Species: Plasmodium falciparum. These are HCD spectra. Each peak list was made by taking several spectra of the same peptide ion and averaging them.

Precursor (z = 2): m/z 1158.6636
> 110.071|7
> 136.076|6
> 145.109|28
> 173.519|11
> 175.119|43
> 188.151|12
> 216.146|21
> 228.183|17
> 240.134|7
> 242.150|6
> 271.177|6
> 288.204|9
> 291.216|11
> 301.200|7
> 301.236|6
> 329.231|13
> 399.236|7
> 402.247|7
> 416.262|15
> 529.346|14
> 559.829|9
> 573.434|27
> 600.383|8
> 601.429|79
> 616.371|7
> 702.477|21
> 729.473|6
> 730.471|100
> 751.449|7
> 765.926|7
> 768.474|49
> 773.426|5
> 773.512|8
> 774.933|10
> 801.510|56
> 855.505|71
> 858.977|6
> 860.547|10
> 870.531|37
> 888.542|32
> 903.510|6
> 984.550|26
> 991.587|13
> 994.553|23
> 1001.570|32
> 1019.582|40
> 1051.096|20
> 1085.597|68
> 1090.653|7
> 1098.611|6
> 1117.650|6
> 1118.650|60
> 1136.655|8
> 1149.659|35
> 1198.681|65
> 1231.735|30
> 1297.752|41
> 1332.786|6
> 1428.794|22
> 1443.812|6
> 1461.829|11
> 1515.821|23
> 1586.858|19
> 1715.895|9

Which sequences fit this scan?
[iTRAQ4plex]-ALK[iTRAQ4plex]EASMVITESPAALQLR, probability 0.99

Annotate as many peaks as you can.
730.47: b4+
601.43: b3+
855.51: y8+
1085.60: y10+
1198.68: y11+
1118.65: b8+
801.51: b5+
768.47: y7+
175.12: y1+
1297.75: y12+
1019.58: b7+
870.53: b6-H2O+
1149.66: prec-H2O++
888.54: b6+
1001.57: b7-H2O+
1231.74: b9+
145.11: tag ion
573.43: a3+
984.55: y9+
1515.82: y14+
994.55: y17++
1428.79: y13+
702.48: a4+
216.15: b1+
1051.10: y18++
1586.86: y15+
416.26: y3+
529.35: y4+
991.59: a7+
329.23: b2+
188.15: a1+
1461.83: b11+
860.55: a6+
774.93: b12++
288.20: y2+
1715.90: y16+
600.38: y5+
773.51: a5+
240.13: PAA internal
399.24: y3-NH3+
616.37: b9++
751.45: y7-NH3+
1090.65: a8+
765.93: b12-H2O++
402.25: K[iTRAQ4plex]E internal
1443.81: b11-H2O+
1332.79: b10+
271.18: y2-NH3+
242.15: LQ internal
301.24: a2+
858.98: b14++

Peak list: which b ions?
b1, b2, b3, b4, b5, b6, b7, b8, b9, b10, b11, b12 and b14.